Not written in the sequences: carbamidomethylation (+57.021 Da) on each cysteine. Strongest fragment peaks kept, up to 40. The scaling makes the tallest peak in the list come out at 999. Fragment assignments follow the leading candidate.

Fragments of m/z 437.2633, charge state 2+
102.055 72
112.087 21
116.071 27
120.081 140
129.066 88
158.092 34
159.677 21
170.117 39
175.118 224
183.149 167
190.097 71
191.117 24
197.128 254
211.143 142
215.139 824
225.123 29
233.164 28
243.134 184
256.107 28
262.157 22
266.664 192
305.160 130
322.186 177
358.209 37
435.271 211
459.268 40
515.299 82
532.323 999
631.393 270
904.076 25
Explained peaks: y1 +R (175.12); y2 +F (322.19); y3 +L (435.27); y4 +P (532.32); y4^2+ (266.66); y5 +V (631.39); b2 +EI (243.13); y1-17 (158.09); y2-17 (305.16); y4-17 (515.30); b2-18 (225.12); a1 (102.06); a2 (215.14); internal PL-28 (183.15); internal VP (197.13); internal PL (211.14); internal PLF (358.21); R-17 immonium (112.09); F immonium (120.08)
Putative peptide: EIVPLFR
P(correct): 99%
Also possible: -
PTMs: none
Calculated monoisotopic mass: 872.5120 Da
Matched intensity: 91%
Cleavages seen: 5 of 6
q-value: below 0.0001
Protein: T-complex protein 11-like protein 1 (TCP11L1, Q9NUJ3)
Residues: 207-213
Residues whose order the peaks leave open: E1-I2

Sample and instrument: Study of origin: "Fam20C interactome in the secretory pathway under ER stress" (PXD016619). The sample was obtained from Homo sapiens. The digesting enzyme was trypsin. Spectra were recorded on Q Exactive using HCD fragmentation.